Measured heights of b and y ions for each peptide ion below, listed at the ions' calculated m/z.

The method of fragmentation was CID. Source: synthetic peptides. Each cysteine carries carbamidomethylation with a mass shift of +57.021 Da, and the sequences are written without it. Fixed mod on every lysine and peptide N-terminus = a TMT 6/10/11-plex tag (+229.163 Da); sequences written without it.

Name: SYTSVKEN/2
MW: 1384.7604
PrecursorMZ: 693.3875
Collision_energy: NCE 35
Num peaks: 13
317.202 9 b1
480.266 13 b2
535.290 2 y7^2+
562.839 27 b6^2+
581.313 11 b3
619.361 24 y3
627.361 100 b7^2+
668.345 10 b4
718.430 4 y4
767.414 8 b5
805.462 13 y5
906.509 18 y6
1069.573 13 y7

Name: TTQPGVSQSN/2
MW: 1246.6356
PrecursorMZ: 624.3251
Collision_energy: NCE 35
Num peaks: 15
220.093 7 y2
331.218 4 b1
348.151 4 y3
432.266 6 b2
435.183 59 y4
534.252 4 y5
560.324 100 b3
591.273 6 y6
688.326 89 y7
714.398 2 b5
813.467 86 b6
816.385 6 y8
900.499 7 b7
917.432 1 y9
1028.557 10 b8

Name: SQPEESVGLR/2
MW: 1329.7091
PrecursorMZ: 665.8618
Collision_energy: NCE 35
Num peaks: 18
288.203 2 y2
317.202 19 b1
345.224 4 y3
443.735 1 y8^2+
444.293 12 y4
445.261 46 b2
531.325 55 y5
542.314 2 b3
660.367 6 y6
671.356 12 b4
789.410 4 y7
800.399 43 b5
886.463 100 y8
887.431 27 b6
986.499 20 b7
1014.521 13 y9
1043.521 27 b8
1156.605 21 b9

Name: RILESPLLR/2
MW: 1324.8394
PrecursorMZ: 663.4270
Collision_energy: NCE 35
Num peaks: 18
288.203 2 y2
371.245 2 b4^2+
386.271 12 b1
414.761 1 b5^2+
463.287 3 b6^2+
498.340 7 y4
499.355 6 b2
519.829 17 b7^2+
576.371 25 b8^2+
585.372 100 y5
612.439 11 b3
714.414 3 y6
741.482 60 b4
827.499 7 y7
828.514 9 b5
940.583 24 y8
1038.651 8 b7
1151.735 33 b8

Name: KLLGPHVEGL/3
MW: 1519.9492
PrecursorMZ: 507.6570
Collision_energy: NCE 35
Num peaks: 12
189.123 2 y2
318.166 4 y3
350.760 2 b2^2+
354.687 2 y7^2+
407.302 5 b3^2+
417.234 4 y4
435.812 49 b4^2+
484.339 11 b5^2+
552.868 100 b6^2+
602.403 40 b7^2+
666.924 16 b8^2+
695.435 7 b9^2+

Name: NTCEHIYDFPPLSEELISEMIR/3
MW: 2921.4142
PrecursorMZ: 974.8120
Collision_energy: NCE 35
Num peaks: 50
419.243 2 y3
436.200 27 b5^2+
445.261 3 b2
492.742 21 b6^2+
548.286 2 y4
560.289 4 y9^2+
574.274 6 b7^2+
603.805 1 y10^2+
605.291 4 b3
631.787 49 b8^2+
635.318 11 y5
660.347 3 y11^2+
705.321 35 b9^2+
708.874 9 y12^2+
734.334 18 b4
748.402 16 y6
753.848 13 b10^2+
757.400 100 y13^2+
802.374 11 b11^2+
830.934 15 y14^2+
858.916 17 b12^2+
861.486 9 y7
871.393 19 b5
888.448 3 y15^2+
902.432 3 b13^2+
966.954 3 b14^2+
984.477 5 b6
990.529 6 y8
1026.521 3 y17^2+
1031.475 9 b15^2+
1088.017 10 b16^2+
1095.051 3 y18^2+
1119.571 8 y9
1144.559 18 b17^2+
1147.540 1 b7
1188.075 2 b18^2+
1206.604 12 y10
1239.588 2 y20^2+
1252.596 2 b19^2+
1262.567 13 b8
1318.117 4 b20^2+
1319.688 6 y11
1374.659 2 b21^2+
1409.636 32 b9
1416.740 20 y12
1506.688 2 b10
1513.793 47 y13
1660.861 8 y14
1775.888 3 y15
1938.952 5 y16

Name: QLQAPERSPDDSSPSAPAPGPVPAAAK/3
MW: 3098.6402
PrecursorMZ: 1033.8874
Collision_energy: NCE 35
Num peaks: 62
343.724 2 y5^2+
358.229 4 b1
376.276 6 y1
441.784 1 y7^2+
447.313 6 y2
470.295 1 y8^2+
471.313 5 b2
518.350 35 y3
526.806 3 b7^2+
554.340 1 y10^2+
570.322 2 b8^2+
589.387 2 y4
599.371 13 b3
602.866 10 y11^2+
618.849 1 b9^2+
638.385 3 y12^2+
670.409 11 b4
676.362 33 b10^2+
686.440 72 y5
730.427 5 y14^2+
733.875 100 b11^2+
777.391 3 b12^2+
785.508 2 y6
820.908 9 b13^2+
869.434 2 b14^2+
882.561 15 y7
896.504 7 b6
912.950 21 b15^2+
939.582 23 y8
948.468 46 b16^2+
981.013 4 y19^2+
996.995 18 b17^2+
1024.529 2 y20^2+
1036.635 17 y9
1052.605 2 b7
1081.040 5 b19^2+
1102.579 9 y21^2+
1107.672 6 y10
1109.551 17 b20^2+
1139.637 2 b8
1158.077 1 b21^2+
1167.100 1 y22^2+
1204.725 44 y11
1207.611 39 b22^2+
1215.627 25 y23^2+
1251.145 12 y24^2+
1256.137 1 b23^2+
1275.762 3 y12
1291.656 5 b24^2+
1315.175 6 y25^2+
1327.175 6 b25^2+
1351.717 5 b10
1362.794 6 y13
1371.717 13 y26^2+
1459.847 9 y14
1466.744 10 b11
1553.776 2 b12
1633.911 26 y16
1640.808 12 b13
1748.938 9 y17
1824.893 3 b15
1895.930 17 b16

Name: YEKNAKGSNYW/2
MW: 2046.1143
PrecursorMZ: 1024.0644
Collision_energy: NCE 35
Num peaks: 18
393.234 5 b1
522.276 8 b2
711.440 38 b6^2+
739.950 13 b7^2+
763.430 25 y9^2+
783.466 15 b8^2+
827.951 12 y10^2+
840.488 74 b9^2+
879.534 10 b3
922.019 100 b10^2+
983.515 15 y6
993.577 22 b4
1054.552 10 y7
1064.614 10 b5
1168.595 10 y8
1421.872 3 b6
1525.853 10 y9
1654.895 6 y10

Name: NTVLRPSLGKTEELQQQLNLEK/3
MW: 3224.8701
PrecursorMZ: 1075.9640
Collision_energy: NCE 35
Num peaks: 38
376.276 44 y1
487.298 6 y6^2+
505.318 19 y2
544.329 6 b3
615.356 6 y8^2+
618.402 12 y3
657.413 25 b4
671.898 12 y9^2+
732.445 31 y4
736.420 6 y10^2+
762.985 12 b10^2+
800.941 12 y11^2+
813.514 25 b5
845.529 25 y5
878.030 31 b12^2+
910.567 12 b6
942.551 81 b13^2+
973.588 25 y6
997.599 25 b7
999.093 56 b14^2+
1030.094 19 y13^2+
1058.604 100 y14^2+
1063.123 25 b15^2+
1101.646 12 y7
1115.146 19 y15^2+
1127.152 38 b16^2+
1191.181 69 b17^2+
1207.189 38 y17^2+
1229.705 19 y8
1247.723 25 b18^2+
1304.745 44 b19^2+
1341.781 12 y19^2+
1342.789 31 y9
1361.287 56 b20^2+
1391.316 19 y20^2+
1425.808 69 b21^2+
1441.839 12 y21^2+
1471.832 12 y10